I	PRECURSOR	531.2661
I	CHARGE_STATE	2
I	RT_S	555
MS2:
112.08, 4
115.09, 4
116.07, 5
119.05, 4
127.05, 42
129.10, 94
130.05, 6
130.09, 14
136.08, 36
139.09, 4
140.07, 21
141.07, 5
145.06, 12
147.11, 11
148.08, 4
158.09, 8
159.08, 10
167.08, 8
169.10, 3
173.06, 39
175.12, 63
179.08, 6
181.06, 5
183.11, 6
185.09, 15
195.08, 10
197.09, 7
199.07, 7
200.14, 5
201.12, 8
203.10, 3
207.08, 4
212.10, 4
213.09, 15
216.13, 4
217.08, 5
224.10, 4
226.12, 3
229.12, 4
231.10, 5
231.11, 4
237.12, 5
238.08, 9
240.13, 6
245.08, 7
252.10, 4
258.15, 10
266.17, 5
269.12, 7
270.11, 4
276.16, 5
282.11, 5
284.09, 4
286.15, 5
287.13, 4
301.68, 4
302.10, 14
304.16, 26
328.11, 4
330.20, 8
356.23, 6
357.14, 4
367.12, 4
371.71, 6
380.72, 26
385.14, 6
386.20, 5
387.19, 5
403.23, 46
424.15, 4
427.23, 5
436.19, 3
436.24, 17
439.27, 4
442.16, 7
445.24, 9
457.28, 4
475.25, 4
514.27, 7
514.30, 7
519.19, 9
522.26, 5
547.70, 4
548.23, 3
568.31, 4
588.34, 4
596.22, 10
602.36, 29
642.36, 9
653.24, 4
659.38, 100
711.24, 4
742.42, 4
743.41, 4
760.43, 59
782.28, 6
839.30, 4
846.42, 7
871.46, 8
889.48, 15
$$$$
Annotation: 141.07 [internal-TG-H2O], 145.06 [a2], 158.09 [y1-NH3], 159.08 [internal-TG], 173.06 [b2], 175.12 [y1], 200.14 [internal-AK], 201.12 [internal-VE-CO], 203.10 [internal-ET-CO], 213.09 [internal-ET-H2O], 217.08 [internal-DE-CO], 229.12 [internal-VE], 231.10 [internal-ET], 245.08 [internal-DE], 284.09 [b3-H2O], 286.15 [y2-H2O], 287.13 [y2-NH3], 301.68 [y5++], 302.10 [b3], 304.16 [y2], 330.20 [y6++], 356.23 [internal-GAKV], 371.71 [y7-H2O++], 380.72 [y7++], 385.14 [b4-H2O], 386.20 [y3-NH3], 403.23 [y3], 436.24 [y8-H2O++], 442.16 [b5-H2O], 445.24 [y8++], 514.30 [y4-NH3], 522.26 [precursor-H2O++], 602.36 [y5], 642.36 [y6-NH3], 659.38 [y6], 742.42 [y7-H2O], 743.41 [y7-NH3], 760.43 [y7], 871.46 [y8-H2O], 889.48 [y8]
Suggested sequence: GDETGAKVER
Posterior probability: 99%
Modifications: none; Calculated monoisotopic mass: 1060.5149 Da; Precursor mass error: +2.6 ppm; Bonds covered: 7 of 9; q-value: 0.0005

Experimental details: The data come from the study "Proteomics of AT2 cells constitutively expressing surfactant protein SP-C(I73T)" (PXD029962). The sample was prepared from Mus musculus. Protease for the digest: trypsin. Acquisition: HCD on Q Exactive HF.